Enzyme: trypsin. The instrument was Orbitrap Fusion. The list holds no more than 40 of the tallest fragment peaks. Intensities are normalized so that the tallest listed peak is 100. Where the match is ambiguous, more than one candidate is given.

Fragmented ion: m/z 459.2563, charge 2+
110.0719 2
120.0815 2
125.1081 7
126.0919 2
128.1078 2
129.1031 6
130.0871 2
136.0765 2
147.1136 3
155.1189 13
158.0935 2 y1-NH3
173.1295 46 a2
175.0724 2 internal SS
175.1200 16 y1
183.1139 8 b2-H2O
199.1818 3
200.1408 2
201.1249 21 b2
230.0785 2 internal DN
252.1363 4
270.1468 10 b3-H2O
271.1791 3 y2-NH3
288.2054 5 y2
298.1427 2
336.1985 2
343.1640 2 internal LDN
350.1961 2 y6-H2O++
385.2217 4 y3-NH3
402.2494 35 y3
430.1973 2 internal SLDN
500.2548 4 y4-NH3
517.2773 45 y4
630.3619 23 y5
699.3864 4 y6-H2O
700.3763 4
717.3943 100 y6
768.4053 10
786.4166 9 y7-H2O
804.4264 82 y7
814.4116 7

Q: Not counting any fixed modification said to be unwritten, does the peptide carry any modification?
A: No reportable modification.

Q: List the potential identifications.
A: LSSLDNLR
Assignment confidence: very high

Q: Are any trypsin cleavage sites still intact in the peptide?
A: Zero.

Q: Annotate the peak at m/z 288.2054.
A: The signal at m/z 288.2054 is annotated y2: the last 2 residues (LR), charge 1+.

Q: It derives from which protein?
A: Cytoskeleton-associated protein 4 (A0A480YZR2), residues 523 to 530; number of other genes with the same peptide: 2.